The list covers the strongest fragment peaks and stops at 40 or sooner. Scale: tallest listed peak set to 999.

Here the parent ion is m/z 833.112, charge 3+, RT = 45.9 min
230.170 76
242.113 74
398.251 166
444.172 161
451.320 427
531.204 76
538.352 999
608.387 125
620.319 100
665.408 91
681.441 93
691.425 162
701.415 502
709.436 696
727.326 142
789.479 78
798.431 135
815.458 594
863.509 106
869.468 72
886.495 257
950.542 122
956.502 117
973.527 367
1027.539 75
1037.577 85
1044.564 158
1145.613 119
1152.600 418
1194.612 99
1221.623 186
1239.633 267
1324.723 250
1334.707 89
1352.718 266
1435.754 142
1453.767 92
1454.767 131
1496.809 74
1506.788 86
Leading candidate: LQRPLTPGSSDSLTASANYSK(tmtpro)
Est. probability: 99%
Molecular formula: C101[13C]7H178N28[15N]2O37 | Bond coverage: 16 of 20 | Organism: Rattus norvegicus | Precursor neutral mass: 2496.314 Da | Order taken from the database: L1-R3, P4-L5, P7-G8
Assigned peaks: 242.113 (int PGS) | 398.251 (b(3)) | 444.172 (int PGSSD) | 451.320 (y(1)) | 531.204 (int PGSSDS) | 538.352 (y(2)) | 608.387 (b(5)) | 620.319 (b(12)^2+) | 681.441 (a(6)) | 691.425 (b(6)-18) | 701.415 (y(3)) | 709.436 (b(6)) | 798.431 (y(4)-17) | 815.458 (y(4)) | 863.509 (b(8)) | 869.468 (y(5)-17) | 886.495 (y(5)) | 950.542 (b(9)) | 956.502 (y(6)-17) | 973.527 (y(6)) | 1027.539 (y(7)-17) | 1037.577 (b(10)) | 1044.564 (y(7)) | 1145.613 (y(8)) | 1152.600 (b(11)) | 1221.623 (b(12)-18) | 1239.633 (b(12)) | 1324.723 (a(13)) | 1334.707 (b(13)-18) | 1352.718 (b(13)) | 1435.754 (b(14)-18) | 1453.767 (b(14)) | 1454.767 (b(14) 13C) | 1506.788 (b(15)-18)

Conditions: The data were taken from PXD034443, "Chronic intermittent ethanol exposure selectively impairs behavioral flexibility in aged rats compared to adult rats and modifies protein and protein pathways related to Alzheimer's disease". The sample was obtained from Rattus norvegicus. Sample details: material: hippocampus; time: young adult (8 weeks old at start); tmt mix: ethanol gavage and water gavage rats; fraction: 22. Proteolysis was carried out with trypsin. Instrument for these spectra: Q Exactive HF.